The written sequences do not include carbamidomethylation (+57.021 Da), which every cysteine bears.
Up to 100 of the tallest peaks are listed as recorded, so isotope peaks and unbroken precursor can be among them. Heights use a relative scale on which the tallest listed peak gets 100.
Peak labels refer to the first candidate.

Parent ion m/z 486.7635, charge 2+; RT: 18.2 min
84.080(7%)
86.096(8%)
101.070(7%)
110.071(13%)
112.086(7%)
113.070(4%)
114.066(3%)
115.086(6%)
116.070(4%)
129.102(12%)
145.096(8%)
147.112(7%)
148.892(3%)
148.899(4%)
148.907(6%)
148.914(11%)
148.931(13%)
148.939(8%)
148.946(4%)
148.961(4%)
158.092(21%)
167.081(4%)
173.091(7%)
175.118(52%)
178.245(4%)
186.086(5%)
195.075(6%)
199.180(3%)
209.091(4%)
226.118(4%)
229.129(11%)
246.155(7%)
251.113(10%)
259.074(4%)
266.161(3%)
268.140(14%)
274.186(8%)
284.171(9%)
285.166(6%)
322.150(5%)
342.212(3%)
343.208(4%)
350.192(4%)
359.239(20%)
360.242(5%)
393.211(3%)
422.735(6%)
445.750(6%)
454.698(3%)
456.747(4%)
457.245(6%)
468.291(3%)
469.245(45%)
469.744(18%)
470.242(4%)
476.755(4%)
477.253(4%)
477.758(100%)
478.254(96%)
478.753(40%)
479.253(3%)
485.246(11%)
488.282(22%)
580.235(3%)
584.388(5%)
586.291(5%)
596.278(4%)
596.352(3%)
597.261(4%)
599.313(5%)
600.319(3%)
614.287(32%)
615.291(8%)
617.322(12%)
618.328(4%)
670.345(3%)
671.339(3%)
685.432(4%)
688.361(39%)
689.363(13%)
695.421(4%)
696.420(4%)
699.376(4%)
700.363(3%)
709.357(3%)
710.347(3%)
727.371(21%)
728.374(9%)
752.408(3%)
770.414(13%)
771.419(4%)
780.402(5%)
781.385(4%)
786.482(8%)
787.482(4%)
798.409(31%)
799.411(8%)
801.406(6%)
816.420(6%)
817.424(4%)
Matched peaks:
  175.118 y1 +R
  246.155 y2 +A
  359.239 y3 +L
  617.322 y5 +EE
  688.361 y6 +A
  422.735 y7(2+) +R
  285.166 b2 +QR
  614.287 b5 +AEE
  727.371 b6 +L
  798.409 b7 +A
  158.092 y1-NH3
  229.129 y2-NH3
  342.212 y3-NH3
  599.313 y5-H2O
  670.345 y6-H2O
  671.339 y6-NH3
  268.140 b2-NH3
  596.278 b5-H2O
  597.261 b5-NH3
  709.357 b6-H2O
  710.347 b6-NH3
  780.402 b7-H2O
  781.385 b7-NH3
  101.070 a1
  586.291 a5
  699.376 a6
  770.414 a7
  477.758 prec-H2O(2+)
  478.254 prec-NH3(2+)
  86.096 immonium L/I
  112.086 immonium R-NH3
  360.242 y3 iso1
  478.753 prec-NH3(2+) iso1
  479.253 prec-NH3(2+) iso2
  600.319 y5-H2O iso1
  615.291 b5 iso1
  618.328 y5 iso1
  689.363 y6 iso1
  728.374 b6 iso1
  771.419 a7 iso1
  799.411 b7 iso1
Best candidate: QRAEELAR 0.99
Theoretical neutral mass: 971.5148 Da; Mass error: -2.5 ppm; Share of listed intensity explained: 62%; Neutral mass: 971.512 Da

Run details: The sample was taken from Prevotella intermedia ATCC 25611 = DSM 20706. Proteins were cut into peptides with trypsin. The experiment used Orbitrap Fusion Lumos as its mass spectrometer.